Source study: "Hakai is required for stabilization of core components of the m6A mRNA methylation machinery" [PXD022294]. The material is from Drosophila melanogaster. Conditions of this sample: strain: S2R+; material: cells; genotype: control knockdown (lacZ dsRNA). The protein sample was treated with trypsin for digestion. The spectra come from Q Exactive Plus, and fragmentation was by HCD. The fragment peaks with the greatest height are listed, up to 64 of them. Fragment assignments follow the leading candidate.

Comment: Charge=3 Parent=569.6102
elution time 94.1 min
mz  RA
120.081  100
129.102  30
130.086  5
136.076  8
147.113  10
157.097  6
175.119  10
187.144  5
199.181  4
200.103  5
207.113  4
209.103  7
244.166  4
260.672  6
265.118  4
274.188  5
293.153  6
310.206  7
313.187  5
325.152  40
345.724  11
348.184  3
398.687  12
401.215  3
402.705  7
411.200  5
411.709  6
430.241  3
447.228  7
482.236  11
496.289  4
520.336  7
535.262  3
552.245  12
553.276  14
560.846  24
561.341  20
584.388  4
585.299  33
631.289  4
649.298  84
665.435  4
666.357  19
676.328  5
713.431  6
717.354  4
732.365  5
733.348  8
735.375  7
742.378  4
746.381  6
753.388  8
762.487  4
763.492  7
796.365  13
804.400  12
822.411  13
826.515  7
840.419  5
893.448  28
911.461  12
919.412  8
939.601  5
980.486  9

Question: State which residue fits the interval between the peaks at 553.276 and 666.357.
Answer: The observed gap, 113.081, agrees with the residue mass of leucine or isoleucine (L/I), 113.084.

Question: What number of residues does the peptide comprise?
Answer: A total of 17 residues.

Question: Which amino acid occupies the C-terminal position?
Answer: Residue: lysine (K).

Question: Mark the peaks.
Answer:
ion	m/z
imm. F	120.081
y1-H2O	129.102
y1-NH3	130.086
y1	147.113
int(HA)	209.103
y6-CH4SO(2+)	293.153
y6(2+)	325.152
y7(2+)	398.687
y4-CH4SO	401.215
b4	411.200
b9-H2O(2+)	411.709
b10-H2O(2+)	447.228
b5	482.236
b6-H2O	535.262
y5	552.245
b6	553.276
y6-CH4SO	585.299
y6-H2O	631.289
y6	649.298
b7	666.357
y7-CH4SO	732.365
b8-H2O	735.375
b8	753.388
y7	796.365
b9-H2O	822.411
b9	840.419
b10-H2O	893.448
b10	911.461

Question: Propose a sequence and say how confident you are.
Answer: SSVHAALSSAFPSM[Oxidation]GNK (high, 99%)

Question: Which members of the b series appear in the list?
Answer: b4, b5, b6, b7, b8, b9 and b10.

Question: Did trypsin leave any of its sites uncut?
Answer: No missed cleavages.

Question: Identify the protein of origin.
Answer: Kismet, isoform C (kis, B7Z002), residues 4274 to 4290.

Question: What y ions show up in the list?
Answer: y1, y5, y6 and y7.